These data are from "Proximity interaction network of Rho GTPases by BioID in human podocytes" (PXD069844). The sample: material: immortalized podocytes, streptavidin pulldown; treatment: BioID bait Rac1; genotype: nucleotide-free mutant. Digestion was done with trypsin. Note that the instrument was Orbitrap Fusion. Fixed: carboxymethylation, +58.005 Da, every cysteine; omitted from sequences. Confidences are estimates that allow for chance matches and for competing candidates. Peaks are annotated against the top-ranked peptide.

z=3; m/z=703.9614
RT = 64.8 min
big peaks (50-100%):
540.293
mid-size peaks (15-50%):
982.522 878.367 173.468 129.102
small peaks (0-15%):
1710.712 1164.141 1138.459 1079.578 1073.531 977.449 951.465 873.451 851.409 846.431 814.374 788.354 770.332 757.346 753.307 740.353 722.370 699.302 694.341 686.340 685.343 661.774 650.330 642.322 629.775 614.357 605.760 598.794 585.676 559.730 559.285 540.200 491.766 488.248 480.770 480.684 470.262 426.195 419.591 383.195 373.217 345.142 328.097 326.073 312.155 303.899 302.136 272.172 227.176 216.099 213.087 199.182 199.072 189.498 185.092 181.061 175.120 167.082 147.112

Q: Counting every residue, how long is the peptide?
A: 20 residues in total.

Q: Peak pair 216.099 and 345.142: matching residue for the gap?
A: Here the gap is 129.043, a match for glutamate (E) with its residue mass of 129.043.

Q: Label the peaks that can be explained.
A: 175.120 y_1 +R; 272.172 y_2 +P; 373.217 y_3 +T; 488.248 y_4 +D; 559.285 y_5 +A; 878.367 y_8 +GDM(ox); 977.449 y_9 +V; 1138.459 y_10 +C; 661.774 y_12++ +PS; 216.099 b_2 +SQ; 345.142 b_3 +E; 788.354 b_8; 642.322 y_6-CH4SO; 757.346 y_7-CH4SO; 814.374 y_8-CH4SO; 629.775 y_12-CH4SO++; 199.072 b_2-NH3; 699.302 b_7-H2O; 770.332 b_8-H2O; 302.136 int EAT

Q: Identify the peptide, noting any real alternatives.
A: SQEATEAAPSCVGDM(ox)ADTPR (99%)

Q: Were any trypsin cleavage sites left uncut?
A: Zero missed sites.

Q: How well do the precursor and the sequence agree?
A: Referenced to the computed m/z of 703.9615, the error is -0.1 ppm.

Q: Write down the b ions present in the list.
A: b2, b3 and b8.